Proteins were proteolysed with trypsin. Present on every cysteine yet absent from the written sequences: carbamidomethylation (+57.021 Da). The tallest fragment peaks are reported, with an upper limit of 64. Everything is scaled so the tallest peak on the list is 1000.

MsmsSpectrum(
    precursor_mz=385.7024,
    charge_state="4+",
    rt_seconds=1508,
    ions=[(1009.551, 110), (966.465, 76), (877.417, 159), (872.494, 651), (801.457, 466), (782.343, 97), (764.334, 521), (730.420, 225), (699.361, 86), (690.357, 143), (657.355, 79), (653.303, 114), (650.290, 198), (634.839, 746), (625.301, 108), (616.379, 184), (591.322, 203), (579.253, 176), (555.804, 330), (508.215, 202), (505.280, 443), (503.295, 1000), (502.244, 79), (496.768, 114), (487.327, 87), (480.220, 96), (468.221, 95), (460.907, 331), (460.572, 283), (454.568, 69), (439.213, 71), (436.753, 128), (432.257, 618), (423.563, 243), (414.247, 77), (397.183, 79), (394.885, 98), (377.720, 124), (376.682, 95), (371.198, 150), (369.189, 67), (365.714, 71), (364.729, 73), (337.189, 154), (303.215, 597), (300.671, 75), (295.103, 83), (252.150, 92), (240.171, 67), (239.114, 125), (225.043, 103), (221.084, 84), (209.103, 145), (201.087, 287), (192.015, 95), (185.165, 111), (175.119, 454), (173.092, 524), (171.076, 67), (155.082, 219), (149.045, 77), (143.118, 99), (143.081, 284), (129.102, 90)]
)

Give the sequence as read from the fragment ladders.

At charge 4+, a precursor m/z of 385.7024 gives a neutral mass of 1538.780 Da.

y series, C-terminal end first, starting from the mass of water plus a proton (19.018):
y1 175.119: +156.101 = R
y2 303.215: +128.096 = K
y3 432.257: +129.042 = E
y4 503.295: +71.038 = A
y5 616.379: +113.084 = L/I
y6 730.420: +114.041 = N
y7 801.457: +71.037 = A
y8 872.494: +71.037 = A
y9 1009.551: +137.057 = H
MH+ exceeds the last y ion by 530.24, corresponding to a gap that this step does not resolve

Putting the steps together: <gap 530.24>HAANLAEKR. This is not a full sequence. Leu and Ile weigh the same, so both are written L.

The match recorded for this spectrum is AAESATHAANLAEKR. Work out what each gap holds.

530.24 Da is AAESAT, whose residues add up to 530.234.
Peptide mass: 1538.780 Da (calculated).

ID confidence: 99%
Peaks accounted for: 143.081 -> b2, 155.082 -> int. AT-H2O, 173.092 -> int. AT, 175.119 -> y1, 201.087 -> int. AE, 209.103 -> int. HA, 239.114 -> int. TH, 252.150 -> y4 2+, 303.215 -> y2, 337.189 -> y9 3+, 365.714 -> y6 2+, 397.183 -> int. SATH, 414.247 -> y3-H2O, 423.563 -> y12 3+, 432.257 -> y3, 436.753 -> y8 2+, 496.768 -> y9-NH3 2+, 503.295 -> y4, 505.280 -> y9 2+, 555.804 -> y10 2+, 591.322 -> y11 2+, 616.379 -> y5, 634.839 -> y12 2+, 650.290 -> b7-H2O, 690.357 -> y13-H2O 2+, 699.361 -> y13 2+, 730.420 -> y6, 801.457 -> y7, 872.494 -> y8, 1009.551 -> y9